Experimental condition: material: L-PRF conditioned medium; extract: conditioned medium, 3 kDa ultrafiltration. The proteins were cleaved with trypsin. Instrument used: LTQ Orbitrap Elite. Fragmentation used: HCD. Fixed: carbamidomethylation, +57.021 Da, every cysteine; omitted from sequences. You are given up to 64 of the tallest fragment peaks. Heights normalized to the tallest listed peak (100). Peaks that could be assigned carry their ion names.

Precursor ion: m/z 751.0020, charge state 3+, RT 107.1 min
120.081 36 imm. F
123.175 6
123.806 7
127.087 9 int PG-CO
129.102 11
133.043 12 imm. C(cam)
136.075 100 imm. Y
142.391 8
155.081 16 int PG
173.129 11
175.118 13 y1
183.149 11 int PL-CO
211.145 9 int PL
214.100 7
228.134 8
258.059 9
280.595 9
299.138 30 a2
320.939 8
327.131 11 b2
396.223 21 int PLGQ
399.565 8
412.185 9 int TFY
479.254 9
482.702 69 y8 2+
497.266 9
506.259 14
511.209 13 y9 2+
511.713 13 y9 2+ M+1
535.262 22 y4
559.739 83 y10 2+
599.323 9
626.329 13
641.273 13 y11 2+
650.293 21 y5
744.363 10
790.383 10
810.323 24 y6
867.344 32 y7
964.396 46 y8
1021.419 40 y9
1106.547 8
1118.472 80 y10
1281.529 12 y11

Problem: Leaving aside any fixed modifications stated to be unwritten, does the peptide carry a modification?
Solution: No modification to report.

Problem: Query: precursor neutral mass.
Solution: 2249.984 Da, calculated as (m/z − 1.00728) × 3.

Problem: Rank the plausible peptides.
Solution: YYPLGQTFYPGPGCDSLCR
P(correct): 0.99
Competing matches: none found